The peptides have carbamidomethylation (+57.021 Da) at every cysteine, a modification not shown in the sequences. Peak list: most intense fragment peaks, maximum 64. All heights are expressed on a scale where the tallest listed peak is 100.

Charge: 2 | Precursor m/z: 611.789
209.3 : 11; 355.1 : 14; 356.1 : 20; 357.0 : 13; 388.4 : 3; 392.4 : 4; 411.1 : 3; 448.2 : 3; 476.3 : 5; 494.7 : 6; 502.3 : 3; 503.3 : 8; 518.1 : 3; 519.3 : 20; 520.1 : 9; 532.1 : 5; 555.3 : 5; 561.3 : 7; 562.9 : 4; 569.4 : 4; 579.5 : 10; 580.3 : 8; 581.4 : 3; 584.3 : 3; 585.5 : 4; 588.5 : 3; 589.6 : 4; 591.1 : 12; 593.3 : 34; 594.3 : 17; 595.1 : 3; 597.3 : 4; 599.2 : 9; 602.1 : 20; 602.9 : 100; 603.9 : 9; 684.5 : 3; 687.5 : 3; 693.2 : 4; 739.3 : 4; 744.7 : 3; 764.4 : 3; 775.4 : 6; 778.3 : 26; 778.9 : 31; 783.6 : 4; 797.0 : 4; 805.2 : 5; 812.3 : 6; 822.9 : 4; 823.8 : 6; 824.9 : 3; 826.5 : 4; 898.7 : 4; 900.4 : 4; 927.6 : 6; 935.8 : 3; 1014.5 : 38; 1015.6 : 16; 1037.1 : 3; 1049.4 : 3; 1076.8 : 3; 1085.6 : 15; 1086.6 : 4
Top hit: HASDQSLSSYK
Match confidence: 0.99
Modifications: none
Theoretical neutral mass: 1221.5626 Da
Bond coverage: 8 of 10
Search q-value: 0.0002
From protein: 14-3-3 domain-containing protein (KP509_31G032200, A0A8T2QWU1)
Species: Ceratopteris richardii
Precursor neutral mass: 1221.563 Da
Interpreted peaks:
y5 597.3
y6 684.5
y8 927.6
y9 1014.5
y10 1085.6
b2 209.3
b4 411.1
b7 739.3
b8 826.5
y5-H2O 579.5
prec-H2O^2+ 602.9
y9 M+1 1015.6
y10 M+1 1086.6

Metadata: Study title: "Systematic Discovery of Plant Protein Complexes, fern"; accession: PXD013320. Sample origin: Ceratopteris richardii. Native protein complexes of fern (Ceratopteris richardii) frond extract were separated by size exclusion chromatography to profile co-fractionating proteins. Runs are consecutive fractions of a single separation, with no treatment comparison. The sample: run type: fraction series; material: frond extract; extract: native extract, size exclusion chromatography. The protease used was trypsin. For these measurements the instrument was Orbitrap Fusion. The fragment scans are low resolution (about ±0.5 m/z).